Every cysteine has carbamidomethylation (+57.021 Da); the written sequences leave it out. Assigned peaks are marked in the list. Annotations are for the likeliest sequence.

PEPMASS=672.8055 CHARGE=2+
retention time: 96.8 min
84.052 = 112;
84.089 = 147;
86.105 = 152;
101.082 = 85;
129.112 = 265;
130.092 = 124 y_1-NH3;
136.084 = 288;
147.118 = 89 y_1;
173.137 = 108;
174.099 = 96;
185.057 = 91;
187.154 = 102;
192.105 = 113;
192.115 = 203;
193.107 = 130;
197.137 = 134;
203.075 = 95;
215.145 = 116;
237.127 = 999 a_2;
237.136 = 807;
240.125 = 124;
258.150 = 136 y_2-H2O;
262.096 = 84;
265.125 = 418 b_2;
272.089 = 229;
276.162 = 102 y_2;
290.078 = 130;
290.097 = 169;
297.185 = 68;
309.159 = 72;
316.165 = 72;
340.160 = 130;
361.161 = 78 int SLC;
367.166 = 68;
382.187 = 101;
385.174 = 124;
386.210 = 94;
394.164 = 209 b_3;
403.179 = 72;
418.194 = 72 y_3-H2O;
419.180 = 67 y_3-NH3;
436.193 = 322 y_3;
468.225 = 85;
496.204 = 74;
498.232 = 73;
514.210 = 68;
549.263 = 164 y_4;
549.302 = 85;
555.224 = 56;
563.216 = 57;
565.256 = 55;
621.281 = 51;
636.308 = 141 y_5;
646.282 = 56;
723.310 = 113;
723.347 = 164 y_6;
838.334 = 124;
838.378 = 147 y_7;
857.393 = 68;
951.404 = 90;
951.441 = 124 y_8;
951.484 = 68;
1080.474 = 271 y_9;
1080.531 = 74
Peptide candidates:
  TYEIDSSLCEK | high, 99%
Mods: only the fixed ones; Molecular formula: C56H89N13O23S; Calculated monoisotopic mass: 1343.5915 Da; Error: +3.7 ppm; Intensity explained: 39%; Bonds covered: 9 of 10; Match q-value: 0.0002; Precursor neutral mass: 1343.596 Da

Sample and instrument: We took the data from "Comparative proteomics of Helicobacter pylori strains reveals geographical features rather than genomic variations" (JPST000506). Proteins were cut into peptides with trypsin.